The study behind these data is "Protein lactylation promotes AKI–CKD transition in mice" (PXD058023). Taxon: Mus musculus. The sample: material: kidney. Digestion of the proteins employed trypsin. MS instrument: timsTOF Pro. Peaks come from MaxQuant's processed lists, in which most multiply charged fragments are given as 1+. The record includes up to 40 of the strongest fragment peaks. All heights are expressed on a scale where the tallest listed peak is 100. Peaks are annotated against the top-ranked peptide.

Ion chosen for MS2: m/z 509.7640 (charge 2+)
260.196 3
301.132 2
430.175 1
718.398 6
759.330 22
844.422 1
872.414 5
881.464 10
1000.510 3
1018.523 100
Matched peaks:
ion	m/z
y2	260.196
y5	718.398
y6	881.464
b2	301.132
b3	430.175
b5	759.330
b6	872.414
a6	844.422
p	1018.523
Assignment: HYEK[hydroxyisobutyryl]DIK
Conf.: strong, 90%
Could also be: -
Formula: C46H71N11O15; Calculated monoisotopic mass: 1017.5131 Da; Bond coverage: 5 of 6; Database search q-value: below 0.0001; Organism: Mus musculus; Measured neutral mass: 1017.513 Da